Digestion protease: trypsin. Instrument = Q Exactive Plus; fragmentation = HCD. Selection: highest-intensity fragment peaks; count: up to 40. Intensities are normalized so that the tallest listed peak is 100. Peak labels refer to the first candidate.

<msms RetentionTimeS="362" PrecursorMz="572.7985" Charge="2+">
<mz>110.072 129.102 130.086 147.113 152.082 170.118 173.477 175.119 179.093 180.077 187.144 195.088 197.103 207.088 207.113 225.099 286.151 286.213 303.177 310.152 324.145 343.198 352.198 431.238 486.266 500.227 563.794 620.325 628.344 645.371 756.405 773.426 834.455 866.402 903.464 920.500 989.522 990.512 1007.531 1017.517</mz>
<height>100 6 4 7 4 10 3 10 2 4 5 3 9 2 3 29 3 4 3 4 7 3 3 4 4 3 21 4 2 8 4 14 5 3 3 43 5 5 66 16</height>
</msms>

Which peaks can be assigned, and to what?
175.119 y1, 303.177 y2, 431.238 y3, 645.371 y4, 773.426 y5, 920.500 y6, 1007.531 y7, 225.099 b2, 500.227 b4, 286.151 y2-NH3, 628.344 y4-NH3, 756.405 y5-NH3, 903.464 y6-NH3, 989.522 y7-H2O, 990.512 y7-NH3, 207.088 b2-H2O, 197.103 a2, 563.794 parent-H2O²⁺, 343.198 int(QK[+86.0368]), 110.072 immonium H

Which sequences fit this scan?
HSFQK[+86.0368]QQR
Match probability: 0.90